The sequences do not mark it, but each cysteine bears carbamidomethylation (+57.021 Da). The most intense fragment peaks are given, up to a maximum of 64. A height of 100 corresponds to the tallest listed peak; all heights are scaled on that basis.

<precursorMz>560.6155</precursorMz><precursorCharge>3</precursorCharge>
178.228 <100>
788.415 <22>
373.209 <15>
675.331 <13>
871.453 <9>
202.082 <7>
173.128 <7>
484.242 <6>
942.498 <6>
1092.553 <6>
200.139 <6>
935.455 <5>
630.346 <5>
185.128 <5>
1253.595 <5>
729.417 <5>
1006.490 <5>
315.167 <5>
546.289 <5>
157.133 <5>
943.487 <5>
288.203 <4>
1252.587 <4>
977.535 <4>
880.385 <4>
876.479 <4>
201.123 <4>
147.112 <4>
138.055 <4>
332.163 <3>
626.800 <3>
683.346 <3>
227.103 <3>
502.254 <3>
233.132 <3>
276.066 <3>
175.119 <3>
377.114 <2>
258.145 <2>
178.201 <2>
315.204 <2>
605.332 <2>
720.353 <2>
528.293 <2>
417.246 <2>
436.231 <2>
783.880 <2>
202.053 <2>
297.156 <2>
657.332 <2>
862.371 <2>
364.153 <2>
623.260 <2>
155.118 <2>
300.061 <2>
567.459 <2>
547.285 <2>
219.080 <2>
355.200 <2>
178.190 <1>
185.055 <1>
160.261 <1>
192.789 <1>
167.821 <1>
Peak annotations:
147.112: y1
373.209: y3
502.254: y4
630.346: y5
729.417: y6
876.479: y7
977.535: y8
1092.553: y9
1252.587: y10
626.800: y10++
683.346: y11++
783.880: y13++
201.123: b2
315.167: b3
258.145: y2-H2O
355.200: y3-H2O
484.242: y4-H2O
297.156: b3-H2O
173.128: a2
364.153: int(DTF)
377.114: int(CDT)
1253.595: y10 M+1
Top hit: LSNLCDTFVKEPEK
ID confidence: 0.99
Modifications: only the fixed ones
Calculated monoisotopic mass: 1678.8236 Da
Precursor mass error: +0.6 ppm
Backbone bonds with an ion: 12 of 13
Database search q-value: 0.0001
Measured neutral mass: 1678.825 Da
Order not fixed by the main ion series: P12-E13
Looks chimeric with: IAM(ox)LEEELR [z=2] - y1 175.119, b2 185.128, y2 288.203, b3 332.163, y3 417.246, y4 546.289, y5 675.331, y6 788.415, y7 935.455, y8 1006.490

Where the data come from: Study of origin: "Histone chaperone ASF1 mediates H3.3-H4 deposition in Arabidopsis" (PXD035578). The analysed material came from Arabidopsis thaliana. Conditions of this sample: strain: Col-0; method: IP-MS, 140 min gradient, Orbitrap. The digesting enzyme was trypsin. Dissociation method: HCD.